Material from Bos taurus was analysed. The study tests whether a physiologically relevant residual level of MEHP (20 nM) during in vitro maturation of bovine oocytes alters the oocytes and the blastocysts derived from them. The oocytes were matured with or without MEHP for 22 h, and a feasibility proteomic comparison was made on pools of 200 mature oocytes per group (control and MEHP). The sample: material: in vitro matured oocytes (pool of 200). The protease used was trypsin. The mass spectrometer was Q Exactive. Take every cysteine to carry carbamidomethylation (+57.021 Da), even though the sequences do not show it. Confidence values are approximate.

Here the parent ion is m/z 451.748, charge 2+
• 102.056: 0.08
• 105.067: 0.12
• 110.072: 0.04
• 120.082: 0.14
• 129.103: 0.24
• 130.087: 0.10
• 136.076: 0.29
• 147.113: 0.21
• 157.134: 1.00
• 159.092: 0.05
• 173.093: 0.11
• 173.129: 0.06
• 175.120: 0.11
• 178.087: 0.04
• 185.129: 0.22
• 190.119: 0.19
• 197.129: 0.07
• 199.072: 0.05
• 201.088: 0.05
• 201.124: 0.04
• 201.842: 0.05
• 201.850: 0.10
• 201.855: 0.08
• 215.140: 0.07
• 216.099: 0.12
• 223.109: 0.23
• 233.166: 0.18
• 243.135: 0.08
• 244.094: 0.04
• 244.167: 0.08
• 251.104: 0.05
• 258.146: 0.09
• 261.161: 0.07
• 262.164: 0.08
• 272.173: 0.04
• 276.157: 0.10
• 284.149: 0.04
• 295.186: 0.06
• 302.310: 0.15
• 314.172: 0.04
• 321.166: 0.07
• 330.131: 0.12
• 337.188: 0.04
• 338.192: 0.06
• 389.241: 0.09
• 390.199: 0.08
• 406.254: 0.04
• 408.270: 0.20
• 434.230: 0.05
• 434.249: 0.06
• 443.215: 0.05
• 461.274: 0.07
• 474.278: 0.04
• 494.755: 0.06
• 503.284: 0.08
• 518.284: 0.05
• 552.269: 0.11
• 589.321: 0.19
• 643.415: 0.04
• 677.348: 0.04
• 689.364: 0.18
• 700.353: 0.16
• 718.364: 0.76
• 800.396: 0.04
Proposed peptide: AIEAELEK
Probability: 99%
Lower-ranked matches: none
Formula: C39H67N9O15
Monoisotopic mass: 901.4757 Da
Cleavages seen: 6 of 7
Precursor neutral mass: 901.481 Da
Order taken from the database: A1-I2
Annotated peaks: a2 (157.134) | y6 (718.364) | y1-18 (129.103) | b2 (185.129) | y1 (147.113) | y5 (589.321) | y6-18 (700.353) | internal EAE (330.131) | y1-17 (130.087) | y2 (276.157) | y2-18 (258.146) | y3 (389.241) | imm(E) (102.056) | y4 (518.284) | internal IEAE (443.215) | b3 (314.172)